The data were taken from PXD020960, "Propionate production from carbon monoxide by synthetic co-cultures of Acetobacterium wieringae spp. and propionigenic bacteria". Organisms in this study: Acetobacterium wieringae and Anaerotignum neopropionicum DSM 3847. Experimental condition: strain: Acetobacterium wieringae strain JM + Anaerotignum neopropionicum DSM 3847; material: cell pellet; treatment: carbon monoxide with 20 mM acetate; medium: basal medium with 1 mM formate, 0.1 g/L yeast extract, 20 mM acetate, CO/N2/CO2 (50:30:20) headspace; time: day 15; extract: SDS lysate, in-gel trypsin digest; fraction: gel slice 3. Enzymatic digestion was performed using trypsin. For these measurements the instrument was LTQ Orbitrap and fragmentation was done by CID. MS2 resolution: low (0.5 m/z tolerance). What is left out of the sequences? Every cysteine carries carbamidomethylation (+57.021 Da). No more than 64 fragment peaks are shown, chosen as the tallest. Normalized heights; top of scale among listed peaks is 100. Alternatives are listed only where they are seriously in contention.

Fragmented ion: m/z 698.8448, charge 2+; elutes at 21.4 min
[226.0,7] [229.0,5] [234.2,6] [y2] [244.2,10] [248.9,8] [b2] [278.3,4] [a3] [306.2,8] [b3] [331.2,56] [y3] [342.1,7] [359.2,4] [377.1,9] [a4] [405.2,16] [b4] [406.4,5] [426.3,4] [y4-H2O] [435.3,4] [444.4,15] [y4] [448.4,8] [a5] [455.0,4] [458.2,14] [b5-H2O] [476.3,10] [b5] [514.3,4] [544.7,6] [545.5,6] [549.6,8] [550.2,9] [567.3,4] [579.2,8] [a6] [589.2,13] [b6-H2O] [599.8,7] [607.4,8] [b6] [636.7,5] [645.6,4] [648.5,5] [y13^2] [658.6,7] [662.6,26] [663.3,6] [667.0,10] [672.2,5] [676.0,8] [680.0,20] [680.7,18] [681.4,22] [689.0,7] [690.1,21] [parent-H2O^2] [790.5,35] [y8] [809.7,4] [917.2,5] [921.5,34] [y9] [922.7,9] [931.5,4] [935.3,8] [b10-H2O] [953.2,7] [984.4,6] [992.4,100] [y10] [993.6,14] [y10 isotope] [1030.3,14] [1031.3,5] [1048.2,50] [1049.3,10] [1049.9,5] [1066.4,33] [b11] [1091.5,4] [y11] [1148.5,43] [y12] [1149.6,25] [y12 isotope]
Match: TM[Oxidation]GVAMSSATLPSK (near certain)
Mods: oxidation on M2; Molecular formula: C57H101N15O21S2; Intensity explained: 60%; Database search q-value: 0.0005; Precursor neutral mass: 1395.675 Da